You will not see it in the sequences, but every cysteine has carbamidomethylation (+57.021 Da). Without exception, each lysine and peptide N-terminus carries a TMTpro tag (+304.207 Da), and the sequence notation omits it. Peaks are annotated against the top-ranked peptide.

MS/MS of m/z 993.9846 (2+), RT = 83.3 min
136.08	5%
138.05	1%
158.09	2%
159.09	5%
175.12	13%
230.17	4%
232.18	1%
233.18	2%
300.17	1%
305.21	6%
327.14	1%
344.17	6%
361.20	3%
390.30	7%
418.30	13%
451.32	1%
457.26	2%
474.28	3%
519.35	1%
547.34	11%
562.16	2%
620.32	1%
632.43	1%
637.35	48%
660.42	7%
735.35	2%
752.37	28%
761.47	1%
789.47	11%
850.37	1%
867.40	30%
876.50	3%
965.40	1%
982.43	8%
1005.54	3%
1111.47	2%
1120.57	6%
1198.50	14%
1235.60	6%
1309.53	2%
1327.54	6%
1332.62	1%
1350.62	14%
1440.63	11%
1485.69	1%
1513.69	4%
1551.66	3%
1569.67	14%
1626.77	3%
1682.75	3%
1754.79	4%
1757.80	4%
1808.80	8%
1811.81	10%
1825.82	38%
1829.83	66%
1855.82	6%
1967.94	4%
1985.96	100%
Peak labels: 637.35 y4, 867.40 y6, 752.37 y5, 1350.62 b9, 1569.67 y12, 1198.50 y9, 418.30 b1, 175.12 y1, 1440.63 y11, 789.47 b4, 547.34 b2, 982.43 y7, 390.30 a1, 660.42 b3, 305.21 tag ion, 344.17 y2-NH3, 1327.54 y10, 1120.57 b7, 1235.60 b8, 136.08 imm(Y), 159.09 imm(W), 1513.69 b10, 361.20 y2, 876.50 b5, 1626.77 b11, 1551.66 y12-H2O, 1005.54 b6, 474.28 y3, 1111.47 y8, 1309.53 y10-H2O, 158.09 y1-NH3, 457.26 y3-NH3, 735.35 y5-NH3, 519.35 a2, 1485.69 a10, 761.47 a4, 1332.62 b9-H2O, 632.43 a3, 300.17 internal-LW, 620.32 y4-NH3, 965.40 y7-NH3, 850.37 y6-NH3
Best hit: IELESEDN(deam)DYLWR (near certain)
Modified residues: deamidation on N8 | Chemical formula: C82[13C]7H132N18[15N]2O31 | Theoretical neutral mass: 1985.9543 Da | Share of listed intensity explained: 55% | Measured neutral mass: 1985.955 Da | Order not fixed by the main ion series: none

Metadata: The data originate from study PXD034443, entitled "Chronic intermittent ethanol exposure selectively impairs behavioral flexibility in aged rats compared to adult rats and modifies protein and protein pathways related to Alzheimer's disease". The sample was taken from Rattus norvegicus. Experimental condition: material: hippocampus; time: aged (70 weeks old at start); tmt mix: ethanol gavage and water gavage rats; fraction: 11. The proteins underwent trypsin digestion. MS instrument: Q Exactive HF.